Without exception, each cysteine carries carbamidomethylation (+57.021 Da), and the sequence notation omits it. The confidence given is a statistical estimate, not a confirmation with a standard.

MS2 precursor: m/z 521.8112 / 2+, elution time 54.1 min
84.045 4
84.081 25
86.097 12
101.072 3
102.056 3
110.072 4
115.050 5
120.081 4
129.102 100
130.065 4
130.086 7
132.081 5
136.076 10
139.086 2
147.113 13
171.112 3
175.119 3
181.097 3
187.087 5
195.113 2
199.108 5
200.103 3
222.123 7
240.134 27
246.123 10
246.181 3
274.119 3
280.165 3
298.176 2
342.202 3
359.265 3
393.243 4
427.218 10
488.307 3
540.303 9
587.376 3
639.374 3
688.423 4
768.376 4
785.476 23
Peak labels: y1+ +K = 147.113; y2+ +V = 246.181; y3+ +L = 359.265; y4+ +E = 488.307; y5+ +V = 587.376; y6+ +T = 688.423; y7+ +P = 785.476; y7++ = 393.243; y1-H2O+ = 129.102; y1-NH3+ = 130.086; b2-H2O+ = 240.134; a1+ = 102.056; int. PTV-H2O = 280.165; int. PTV = 298.176; int. VEL = 342.202; int. PTVE = 427.218; int. PTVEL = 540.303; int. PTVELV = 639.374; immonium E-H2O = 84.045; immonium K-NH3 = 84.081; immonium L/I = 86.097
Call: EKPTVELVK
P(correct): 99%
Modifications: none | Mass error: +0.8 ppm | Backbone bonds with an ion: 7 of 8 | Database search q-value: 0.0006 | Observed mass: 1041.608 Da | Order taken from the database: E1-K2

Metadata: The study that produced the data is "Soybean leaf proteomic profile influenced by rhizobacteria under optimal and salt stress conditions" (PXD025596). The sample is from Glycine max. Sample conditions: material: leaf; setting: growth chamber, vermiculite; time: 28 days after planting. The protease here was trypsin. Analysis was carried out on Q Exactive HF.